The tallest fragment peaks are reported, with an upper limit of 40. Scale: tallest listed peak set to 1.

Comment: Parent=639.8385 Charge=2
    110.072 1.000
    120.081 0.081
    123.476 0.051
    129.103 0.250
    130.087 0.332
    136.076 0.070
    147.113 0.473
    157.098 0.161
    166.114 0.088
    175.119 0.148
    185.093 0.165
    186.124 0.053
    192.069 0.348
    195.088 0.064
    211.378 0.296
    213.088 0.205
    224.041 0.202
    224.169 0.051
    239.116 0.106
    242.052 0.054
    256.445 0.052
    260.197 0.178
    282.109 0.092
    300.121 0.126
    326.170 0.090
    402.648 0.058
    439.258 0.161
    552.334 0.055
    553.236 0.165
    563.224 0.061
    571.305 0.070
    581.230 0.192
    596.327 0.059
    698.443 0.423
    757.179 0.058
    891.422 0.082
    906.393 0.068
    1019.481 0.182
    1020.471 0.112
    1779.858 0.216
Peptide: SPDSGHPVELIK
ID confidence: 99%
Elemental formula: C56H91N15O19; Monoisotopic mass: 1277.6616 Da; Matched intensity: 66%; Bonds covered: 7 of 11; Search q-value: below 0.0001; From protein: Methionine--tRNA ligase (metG, P37465); Position in protein: 158-169; Species: Bacillus subtilis; Neutral mass: 1277.662 Da; Order not shown by the fragments: S4-H6, P7-E9
Peak labels: 110.072 imm. H | 129.103 y1-H2O | 130.087 y1-NH3 | 147.113 y1 | 157.098 a2 | 185.093 b2 | 195.088 int GH | 213.088 int PD | 260.197 y2 | 282.109 b3-H2O | 300.121 b3 | 326.170 int PVE | 439.258 int PVEL | 553.236 a6 | 563.224 b6-H2O | 581.230 b6 | 596.327 y11^2+ | 698.443 y6 | 906.393 b9 | 1019.481 b10

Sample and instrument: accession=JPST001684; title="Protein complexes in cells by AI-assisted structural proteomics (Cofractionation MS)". Species sampled: Bacillus subtilis subsp. subtilis str. 168. Recorded for this sample: strain: 168. The proteins were cleaved with trypsin. Run on Q Exactive.